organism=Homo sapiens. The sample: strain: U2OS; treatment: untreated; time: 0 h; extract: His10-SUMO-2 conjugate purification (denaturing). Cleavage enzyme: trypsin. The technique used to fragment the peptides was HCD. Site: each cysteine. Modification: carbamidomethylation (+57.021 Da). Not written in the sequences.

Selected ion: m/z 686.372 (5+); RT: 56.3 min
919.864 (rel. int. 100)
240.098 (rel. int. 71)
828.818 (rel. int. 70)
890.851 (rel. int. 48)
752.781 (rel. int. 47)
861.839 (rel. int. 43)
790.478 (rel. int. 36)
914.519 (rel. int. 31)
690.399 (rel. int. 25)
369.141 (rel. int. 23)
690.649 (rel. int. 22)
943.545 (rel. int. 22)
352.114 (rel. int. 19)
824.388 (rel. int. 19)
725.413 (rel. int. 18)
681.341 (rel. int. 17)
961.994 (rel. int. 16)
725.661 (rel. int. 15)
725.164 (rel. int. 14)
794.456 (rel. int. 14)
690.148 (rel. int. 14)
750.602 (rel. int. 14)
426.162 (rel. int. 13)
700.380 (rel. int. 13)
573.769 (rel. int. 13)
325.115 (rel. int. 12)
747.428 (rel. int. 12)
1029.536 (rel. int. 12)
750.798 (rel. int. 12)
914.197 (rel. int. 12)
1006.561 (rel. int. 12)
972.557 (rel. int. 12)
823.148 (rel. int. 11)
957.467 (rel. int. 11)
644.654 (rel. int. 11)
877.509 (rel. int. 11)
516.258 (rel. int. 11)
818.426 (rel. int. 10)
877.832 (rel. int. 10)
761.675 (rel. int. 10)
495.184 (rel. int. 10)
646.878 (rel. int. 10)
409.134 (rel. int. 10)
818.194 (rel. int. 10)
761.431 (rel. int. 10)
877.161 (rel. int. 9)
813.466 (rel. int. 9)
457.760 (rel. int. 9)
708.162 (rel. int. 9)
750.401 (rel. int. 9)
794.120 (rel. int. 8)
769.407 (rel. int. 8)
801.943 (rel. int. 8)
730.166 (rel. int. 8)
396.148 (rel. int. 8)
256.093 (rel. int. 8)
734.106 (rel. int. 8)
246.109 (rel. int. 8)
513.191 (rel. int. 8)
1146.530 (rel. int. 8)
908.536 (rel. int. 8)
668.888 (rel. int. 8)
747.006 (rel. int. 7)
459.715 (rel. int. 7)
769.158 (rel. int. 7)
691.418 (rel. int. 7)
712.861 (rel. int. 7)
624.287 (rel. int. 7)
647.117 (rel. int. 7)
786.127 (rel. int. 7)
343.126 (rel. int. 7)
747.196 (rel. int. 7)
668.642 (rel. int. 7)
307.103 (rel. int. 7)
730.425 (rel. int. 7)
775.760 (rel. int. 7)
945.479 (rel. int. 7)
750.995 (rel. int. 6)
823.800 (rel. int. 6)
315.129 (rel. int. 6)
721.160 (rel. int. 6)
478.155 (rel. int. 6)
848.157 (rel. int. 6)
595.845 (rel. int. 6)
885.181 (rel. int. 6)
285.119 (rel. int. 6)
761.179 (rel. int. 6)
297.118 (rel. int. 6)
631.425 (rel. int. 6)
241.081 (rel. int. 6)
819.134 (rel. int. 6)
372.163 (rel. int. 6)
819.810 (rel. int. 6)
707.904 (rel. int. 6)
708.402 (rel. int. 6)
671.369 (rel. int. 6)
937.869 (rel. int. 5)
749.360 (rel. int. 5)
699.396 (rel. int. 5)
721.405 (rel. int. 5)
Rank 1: (-17.03)-QQEGSSASSVDLGQMFINNRRGKPLILSRKK - 0.90
Modifications: cyclisation to pyroglutamate on the N-terminus; Matched intensity: 42%; Cleavages seen: 12 of 30; From protein: MAX gene-associated protein (MGA, Q8IWI9)
Peak annotations:
b(2): 240.098
SSA internal: 246.109
QEG-H2O internal: 297.118
QEG internal: 315.129
b(3)-NH3: 352.114
b(3): 369.141
b(4)-NH3: 409.134
b(4): 426.162
b(5)-H2O: 495.184
b(5): 513.191
y(5): 631.425
y(19)³⁺: 752.781
y(20)³⁺: 790.478
y(21)³⁺: 828.818
y(22)³⁺: 861.839
y(23)³⁺: 890.851
y(24)³⁺: 919.864
y(25)³⁺: 943.545
y(26)³⁺: 972.557